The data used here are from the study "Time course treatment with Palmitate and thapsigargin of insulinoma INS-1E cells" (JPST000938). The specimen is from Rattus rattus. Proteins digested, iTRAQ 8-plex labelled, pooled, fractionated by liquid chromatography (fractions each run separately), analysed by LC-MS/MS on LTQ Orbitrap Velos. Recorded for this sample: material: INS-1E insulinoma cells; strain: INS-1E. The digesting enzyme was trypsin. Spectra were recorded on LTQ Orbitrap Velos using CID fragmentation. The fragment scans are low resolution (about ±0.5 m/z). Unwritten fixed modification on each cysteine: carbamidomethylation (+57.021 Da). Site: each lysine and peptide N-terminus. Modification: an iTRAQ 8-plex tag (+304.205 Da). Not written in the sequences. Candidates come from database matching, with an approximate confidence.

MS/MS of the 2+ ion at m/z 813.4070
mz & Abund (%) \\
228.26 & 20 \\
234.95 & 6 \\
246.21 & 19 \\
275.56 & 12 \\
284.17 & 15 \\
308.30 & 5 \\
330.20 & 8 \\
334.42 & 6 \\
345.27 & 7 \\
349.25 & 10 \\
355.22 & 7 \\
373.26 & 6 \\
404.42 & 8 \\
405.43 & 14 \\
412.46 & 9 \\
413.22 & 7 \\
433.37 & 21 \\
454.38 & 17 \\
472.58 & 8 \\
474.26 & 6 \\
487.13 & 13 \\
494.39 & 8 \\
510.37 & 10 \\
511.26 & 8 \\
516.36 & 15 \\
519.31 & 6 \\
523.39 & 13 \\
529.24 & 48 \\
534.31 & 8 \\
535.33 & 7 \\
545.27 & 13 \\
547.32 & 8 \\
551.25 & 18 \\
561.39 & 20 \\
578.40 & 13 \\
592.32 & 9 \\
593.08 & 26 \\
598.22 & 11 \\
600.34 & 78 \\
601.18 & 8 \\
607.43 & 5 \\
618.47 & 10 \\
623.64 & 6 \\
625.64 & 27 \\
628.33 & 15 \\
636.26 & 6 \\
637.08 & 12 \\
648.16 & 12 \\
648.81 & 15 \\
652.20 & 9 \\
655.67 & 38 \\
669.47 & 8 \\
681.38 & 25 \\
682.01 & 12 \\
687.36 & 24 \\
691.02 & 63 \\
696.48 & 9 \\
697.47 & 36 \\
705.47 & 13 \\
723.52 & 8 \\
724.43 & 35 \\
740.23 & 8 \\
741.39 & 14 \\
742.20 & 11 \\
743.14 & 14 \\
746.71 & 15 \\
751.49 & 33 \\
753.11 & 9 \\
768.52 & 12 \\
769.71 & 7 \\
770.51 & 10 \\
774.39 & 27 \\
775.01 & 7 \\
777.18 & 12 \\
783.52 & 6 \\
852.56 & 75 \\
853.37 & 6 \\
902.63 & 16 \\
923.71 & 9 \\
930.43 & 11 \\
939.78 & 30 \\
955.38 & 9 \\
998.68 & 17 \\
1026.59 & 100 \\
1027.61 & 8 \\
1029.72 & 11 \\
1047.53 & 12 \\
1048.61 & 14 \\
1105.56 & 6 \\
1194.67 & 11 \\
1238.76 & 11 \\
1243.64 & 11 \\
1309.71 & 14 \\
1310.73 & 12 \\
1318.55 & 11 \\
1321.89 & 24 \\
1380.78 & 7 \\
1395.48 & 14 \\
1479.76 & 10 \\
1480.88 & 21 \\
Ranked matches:
- QQYQSSPDAAVQ - firm
PTMs: only the fixed ones; Chemical formula: C62[13C]7H108N19[15N]O25; Monoisotopic mass: 1624.8000 Da; Precursor mass error: -0.3 ppm; Share of listed intensity explained: 35%; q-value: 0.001; Protein: 3-phosphoinositide-dependent protein kinase 1 (Pdpk1, O55173); Order not fixed by the main ion series: P7-D8
Peak labels: 1026.59 b6, 600.34 y6, 852.56 b4, 724.43 b3, 774.39 y8, 687.36 y7, 433.37 b1, 561.39 b2, 228.26 y2-H2O, 246.21 y2, 902.63 y9, 405.43 a1, 1309.71 b9, 1047.53 y10-H2O, 1310.73 b9 M+1, 1238.76 b8, 1479.76 b11, 696.48 a3, 601.18 y6 M+1, 669.47 y7-H2O, 1027.61 b6 M+1, 1380.78 b10, 1105.56 b7-H2O, 853.37 b4 M+1